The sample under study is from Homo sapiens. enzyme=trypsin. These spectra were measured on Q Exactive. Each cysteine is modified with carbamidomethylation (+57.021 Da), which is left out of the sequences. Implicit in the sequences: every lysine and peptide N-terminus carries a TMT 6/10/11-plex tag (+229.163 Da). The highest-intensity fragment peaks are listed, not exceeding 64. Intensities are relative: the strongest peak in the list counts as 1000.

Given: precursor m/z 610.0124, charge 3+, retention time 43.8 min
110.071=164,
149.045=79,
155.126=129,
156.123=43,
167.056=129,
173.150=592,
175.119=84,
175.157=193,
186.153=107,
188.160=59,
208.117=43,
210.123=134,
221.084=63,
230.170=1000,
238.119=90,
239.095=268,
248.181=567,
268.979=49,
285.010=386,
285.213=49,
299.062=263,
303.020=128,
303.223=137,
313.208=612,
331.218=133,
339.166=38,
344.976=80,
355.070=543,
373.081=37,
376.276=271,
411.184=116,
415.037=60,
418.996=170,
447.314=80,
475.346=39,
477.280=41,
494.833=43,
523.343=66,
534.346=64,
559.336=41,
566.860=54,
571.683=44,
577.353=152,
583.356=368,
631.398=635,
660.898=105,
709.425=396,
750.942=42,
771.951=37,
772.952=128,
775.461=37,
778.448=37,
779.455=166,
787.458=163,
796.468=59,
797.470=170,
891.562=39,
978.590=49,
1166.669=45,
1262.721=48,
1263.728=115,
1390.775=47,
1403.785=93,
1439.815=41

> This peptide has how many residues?
A total of 11 residues.

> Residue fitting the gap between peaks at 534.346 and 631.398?
The difference is 97.052, which corresponds to proline (P), residue mass 97.053.

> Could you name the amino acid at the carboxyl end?
Lysine, K.

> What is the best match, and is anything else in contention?
T(ph)PTSSGKPSAK
Match confidence: 0.98
Other candidates: none

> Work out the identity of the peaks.
230.170 → cleaved tag
376.276 → y1+
411.184 → b1+
447.314 → y2+
494.833 → y5++
523.343 → y6++
534.346 → y3+
566.860 → y7++
577.353 → precursor-H3PO4+++
631.398 → y4+
660.898 → y9++
709.425 → y10++

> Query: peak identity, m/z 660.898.
Ion y9++ is the peak at m/z 660.898: the last 9 residues (TSSGKPSAK), charge 2+.